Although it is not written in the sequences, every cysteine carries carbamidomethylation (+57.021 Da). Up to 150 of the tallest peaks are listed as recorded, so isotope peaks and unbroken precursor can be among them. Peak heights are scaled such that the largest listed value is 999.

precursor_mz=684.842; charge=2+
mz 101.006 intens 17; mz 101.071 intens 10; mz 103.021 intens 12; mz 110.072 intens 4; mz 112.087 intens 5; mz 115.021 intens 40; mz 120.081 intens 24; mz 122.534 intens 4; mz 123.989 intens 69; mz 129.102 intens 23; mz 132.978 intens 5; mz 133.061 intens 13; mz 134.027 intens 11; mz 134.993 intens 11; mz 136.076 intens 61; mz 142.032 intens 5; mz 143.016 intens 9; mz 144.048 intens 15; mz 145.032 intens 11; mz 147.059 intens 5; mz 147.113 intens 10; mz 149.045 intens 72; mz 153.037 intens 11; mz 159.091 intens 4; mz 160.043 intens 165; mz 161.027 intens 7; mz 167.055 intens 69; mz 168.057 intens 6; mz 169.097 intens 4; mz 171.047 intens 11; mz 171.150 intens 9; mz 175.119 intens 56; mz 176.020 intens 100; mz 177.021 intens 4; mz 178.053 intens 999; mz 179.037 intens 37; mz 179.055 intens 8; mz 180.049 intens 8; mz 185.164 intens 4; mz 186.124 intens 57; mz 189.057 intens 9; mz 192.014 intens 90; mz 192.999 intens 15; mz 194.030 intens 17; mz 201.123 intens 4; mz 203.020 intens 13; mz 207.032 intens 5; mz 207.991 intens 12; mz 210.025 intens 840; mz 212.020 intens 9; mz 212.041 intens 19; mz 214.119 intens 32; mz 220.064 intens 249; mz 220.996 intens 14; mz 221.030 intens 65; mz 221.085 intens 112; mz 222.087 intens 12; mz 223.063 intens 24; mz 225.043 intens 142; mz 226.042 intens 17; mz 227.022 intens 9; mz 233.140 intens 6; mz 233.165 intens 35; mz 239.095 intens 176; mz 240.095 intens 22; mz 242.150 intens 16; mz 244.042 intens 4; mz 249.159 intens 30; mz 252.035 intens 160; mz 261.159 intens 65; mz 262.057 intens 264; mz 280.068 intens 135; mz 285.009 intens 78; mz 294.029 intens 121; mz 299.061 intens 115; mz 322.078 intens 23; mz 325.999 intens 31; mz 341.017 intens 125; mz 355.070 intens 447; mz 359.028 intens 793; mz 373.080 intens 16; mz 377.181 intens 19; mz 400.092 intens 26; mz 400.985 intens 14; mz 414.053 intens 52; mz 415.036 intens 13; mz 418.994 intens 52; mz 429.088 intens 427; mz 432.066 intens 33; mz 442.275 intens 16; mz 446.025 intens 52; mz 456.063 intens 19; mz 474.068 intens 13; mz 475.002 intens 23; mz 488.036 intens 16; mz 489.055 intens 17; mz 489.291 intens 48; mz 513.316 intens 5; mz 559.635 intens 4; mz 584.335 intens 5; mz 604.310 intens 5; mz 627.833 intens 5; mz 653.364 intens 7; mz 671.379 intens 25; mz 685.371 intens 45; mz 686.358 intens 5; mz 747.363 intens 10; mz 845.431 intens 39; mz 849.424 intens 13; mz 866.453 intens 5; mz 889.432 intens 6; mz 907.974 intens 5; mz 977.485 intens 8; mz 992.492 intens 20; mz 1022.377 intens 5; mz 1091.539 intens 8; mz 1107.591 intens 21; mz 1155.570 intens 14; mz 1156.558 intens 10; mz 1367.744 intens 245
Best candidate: not identified
Measured neutral mass: 1367.669 Da

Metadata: Digestion protease: trypsin. Note that the instrument was Orbitrap Fusion. Where isotope peaks gave a fragment's charge, it was converted to its singly charged m/z.